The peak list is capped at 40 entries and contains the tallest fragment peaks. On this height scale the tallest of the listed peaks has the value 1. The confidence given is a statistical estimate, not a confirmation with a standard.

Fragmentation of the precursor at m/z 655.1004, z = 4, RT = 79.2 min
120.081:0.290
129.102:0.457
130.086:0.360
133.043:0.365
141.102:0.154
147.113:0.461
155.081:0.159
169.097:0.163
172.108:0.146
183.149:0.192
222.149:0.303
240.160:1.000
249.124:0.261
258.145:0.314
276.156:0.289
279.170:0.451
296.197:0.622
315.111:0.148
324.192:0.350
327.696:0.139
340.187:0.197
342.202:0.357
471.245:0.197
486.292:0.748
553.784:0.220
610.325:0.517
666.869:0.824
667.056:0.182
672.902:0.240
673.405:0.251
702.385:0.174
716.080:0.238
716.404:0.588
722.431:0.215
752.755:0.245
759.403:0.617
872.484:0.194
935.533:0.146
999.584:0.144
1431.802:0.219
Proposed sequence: AELSN[Deamidated]HTRPVILVPGC[Carbamidomethyl]LGNQLEAK
Reliability: moderate, 75%
Precursor neutral mass: 2616.372 Da
Identified fragments:
mz,ion
147.113,y1
702.385,y6
759.403,y7
872.484,y8
553.784,b10 2+
610.325,b11 2+
666.869,b12 2+
1431.802,b13
716.404,b13 2+
129.102,y1-H2O
130.086,y1-NH3
315.111,int PGC[Carbamidomethyl]
133.043,imm(C(cam))

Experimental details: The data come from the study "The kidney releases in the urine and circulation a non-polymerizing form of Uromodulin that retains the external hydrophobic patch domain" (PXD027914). The sample originates from Homo sapiens. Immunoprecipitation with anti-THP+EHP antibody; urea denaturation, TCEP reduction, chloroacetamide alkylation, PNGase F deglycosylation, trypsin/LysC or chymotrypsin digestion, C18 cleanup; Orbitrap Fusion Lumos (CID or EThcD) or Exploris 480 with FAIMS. Experimental condition: material: urine; method: Orbitrap Exploris 480, FAIMS 3 compensation voltages, 180 min gradient. The proteins underwent trypsin digestion. Fragmentation was carried out by HCD.